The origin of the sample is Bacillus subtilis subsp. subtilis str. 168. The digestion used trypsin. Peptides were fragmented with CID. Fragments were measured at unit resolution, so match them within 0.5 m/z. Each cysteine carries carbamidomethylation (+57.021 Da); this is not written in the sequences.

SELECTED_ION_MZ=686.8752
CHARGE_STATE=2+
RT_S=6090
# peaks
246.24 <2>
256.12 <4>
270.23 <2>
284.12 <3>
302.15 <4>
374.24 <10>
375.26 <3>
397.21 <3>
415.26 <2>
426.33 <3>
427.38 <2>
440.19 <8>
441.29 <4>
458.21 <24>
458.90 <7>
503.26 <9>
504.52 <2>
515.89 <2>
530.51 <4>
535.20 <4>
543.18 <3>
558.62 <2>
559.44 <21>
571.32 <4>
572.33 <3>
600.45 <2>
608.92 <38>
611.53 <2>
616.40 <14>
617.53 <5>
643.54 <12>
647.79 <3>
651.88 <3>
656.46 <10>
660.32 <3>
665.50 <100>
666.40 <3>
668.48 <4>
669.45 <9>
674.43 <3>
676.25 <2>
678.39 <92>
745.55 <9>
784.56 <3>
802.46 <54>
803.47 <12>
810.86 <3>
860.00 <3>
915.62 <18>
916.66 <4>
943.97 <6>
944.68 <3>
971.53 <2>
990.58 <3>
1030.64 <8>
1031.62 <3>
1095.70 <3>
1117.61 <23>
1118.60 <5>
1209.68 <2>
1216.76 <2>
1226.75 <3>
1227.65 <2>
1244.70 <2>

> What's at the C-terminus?
Lysine [K].

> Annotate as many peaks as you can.
374.24 y_3 +ARK; 503.26 y_4 +E; 616.40 y_5 +L; 745.55 y_6 +E; 802.46 y_7 +G; 915.62 y_8 +I; 1030.64 y_9 +D; 1117.61 y_10 +S; 559.44 y_10^2+; 1216.76 y_11 +V; 608.92 y_11^2+; 256.12 b_2 +[+43.0058]-LV; 458.21 b_4 +SD; 571.32 b_5 +I; 1226.75 b_11; 440.19 b_4-H2O; 1209.68 b_11-NH3; 375.26 y_3 M+1; 617.53 y_5 M+1; 803.47 y_7 M+1; 916.66 y_8 M+1; 1031.62 y_9 M+1; 1118.60 y_10 M+1; 1227.65 b_11 M+1

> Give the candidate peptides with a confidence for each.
{"[+43.0058]-LVSDIGELEARK": "90%"}

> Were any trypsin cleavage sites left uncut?
Total missed: 1 (after R11).